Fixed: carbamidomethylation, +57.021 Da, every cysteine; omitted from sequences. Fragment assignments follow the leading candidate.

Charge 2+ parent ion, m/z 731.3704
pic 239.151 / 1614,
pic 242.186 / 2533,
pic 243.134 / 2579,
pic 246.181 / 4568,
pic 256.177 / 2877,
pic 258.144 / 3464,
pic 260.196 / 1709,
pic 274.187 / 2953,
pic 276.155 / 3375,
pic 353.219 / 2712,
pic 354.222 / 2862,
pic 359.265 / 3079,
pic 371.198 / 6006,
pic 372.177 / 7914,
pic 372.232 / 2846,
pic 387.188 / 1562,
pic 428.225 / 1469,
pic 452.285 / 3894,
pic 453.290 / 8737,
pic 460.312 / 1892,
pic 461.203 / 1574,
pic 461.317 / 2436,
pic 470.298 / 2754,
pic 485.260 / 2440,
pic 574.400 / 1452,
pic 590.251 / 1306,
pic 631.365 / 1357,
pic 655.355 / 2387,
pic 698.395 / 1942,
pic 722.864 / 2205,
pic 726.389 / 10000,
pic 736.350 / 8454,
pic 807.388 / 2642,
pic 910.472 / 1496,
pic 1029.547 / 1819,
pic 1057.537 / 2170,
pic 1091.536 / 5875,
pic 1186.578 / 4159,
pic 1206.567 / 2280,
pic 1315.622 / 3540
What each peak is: 276.155: y2; 736.350: y6; 807.388: y7; 1091.536: y10; 1206.567: y11; 256.177: b2; 428.225: b4; 655.355: b6; 726.389: b7; 910.472: b9; 1057.537: b10; 1186.578: b11; 1315.622: b12; 258.144: y2-H2O; 387.188: y3-H2O; 239.151: b2-NH3; 698.395: a7; 1029.547: a10; 722.864: prec-NH3 2+; 461.203: PSFE internal
Peptide matches:
* VRN(deam)GNIAPSFEEK (very strong)
Molecular formula: C63H100N18O22; Monoisotopic mass: 1460.7260 Da; Precursor mass error: +0.2 ppm; Share of listed intensity explained: 50%; Organism: Aquifex aeolicus; Precursor neutral mass: 1460.726 Da

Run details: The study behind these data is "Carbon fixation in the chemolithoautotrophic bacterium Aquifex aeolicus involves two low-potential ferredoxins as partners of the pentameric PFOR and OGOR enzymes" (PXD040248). Sampled organism(s): Aquifex aeolicus. Experimental condition: strain: VF5; material: cells; medium: SME mineral medium with thiosulfate under H2/CO2; time: late exponential phase; extract: total protein extract (5% SDS), S-Trap digestion. Digestion was done with trypsin. The peptide ions were fragmented by HCD; the mass spectrometer was Q Exactive.